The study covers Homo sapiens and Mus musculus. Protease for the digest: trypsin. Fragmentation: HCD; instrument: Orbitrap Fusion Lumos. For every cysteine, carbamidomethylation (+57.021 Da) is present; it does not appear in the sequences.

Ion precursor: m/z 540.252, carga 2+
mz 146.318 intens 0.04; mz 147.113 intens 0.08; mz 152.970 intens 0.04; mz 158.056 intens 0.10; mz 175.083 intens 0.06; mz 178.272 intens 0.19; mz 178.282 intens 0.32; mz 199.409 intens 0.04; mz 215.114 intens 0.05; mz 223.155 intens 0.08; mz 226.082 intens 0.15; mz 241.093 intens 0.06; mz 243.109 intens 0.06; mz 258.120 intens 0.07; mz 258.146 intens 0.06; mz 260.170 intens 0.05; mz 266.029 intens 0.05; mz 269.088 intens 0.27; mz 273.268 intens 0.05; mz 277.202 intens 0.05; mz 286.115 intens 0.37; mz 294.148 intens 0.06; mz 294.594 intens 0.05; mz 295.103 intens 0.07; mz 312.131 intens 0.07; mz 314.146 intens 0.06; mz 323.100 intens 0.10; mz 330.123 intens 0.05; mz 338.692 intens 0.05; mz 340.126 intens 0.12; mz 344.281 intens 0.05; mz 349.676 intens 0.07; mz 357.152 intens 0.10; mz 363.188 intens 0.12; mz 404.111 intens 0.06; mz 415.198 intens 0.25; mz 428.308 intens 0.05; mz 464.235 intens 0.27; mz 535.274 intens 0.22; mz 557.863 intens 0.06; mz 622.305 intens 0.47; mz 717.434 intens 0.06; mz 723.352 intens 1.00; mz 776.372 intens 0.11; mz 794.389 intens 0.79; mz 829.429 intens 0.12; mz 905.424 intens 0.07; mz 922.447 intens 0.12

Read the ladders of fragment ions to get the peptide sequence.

The precursor appears at m/z 540.252 with charge 2+; its neutral mass is 1078.489 Da.

y ladder (C-terminus first), start = water + proton (19.018):
y1 147.113: +128.095 = K
y3 363.188: +216.075 = possibly D + T, or E + S
y4 464.235: +101.047 = T
y5 535.274: +71.039 = A
y6 622.305: +87.031 = S
y7 723.352: +101.047 = T
y8 794.389: +71.037 = A
y9 922.447: +128.058 = Q
Subtract the last y ion from the whole peptide (MH+): 157.05 = N with the terminal +43.01

Reading from the N-terminal end, the b series starts at a proton (1.007):
b1 158.056: +157.049 = N with the terminal +43.01
b2 286.115: +128.059 = Q
b3 357.152: +71.037 = A

Together the steps give (carb)-NQATSAT{216.075}K, with each open stretch written as its mass.

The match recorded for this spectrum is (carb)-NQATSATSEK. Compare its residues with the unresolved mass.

216.075: SE, 216.075 by calculation
Calculated mass 1078.489 Da; observed 1078.489 Da.

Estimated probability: 85%
Identified fragments:
147.113: y1
158.056: b1
258.120: a2
258.146: y2-H2O
269.088: b2-NH3
286.115: b2
340.126: b3-NH3
357.152: b3
363.188: y3
464.235: y4
535.274: y5
622.305: y6
723.352: y7
776.372: y8-H2O
794.389: y8
905.424: y9-NH3
922.447: y9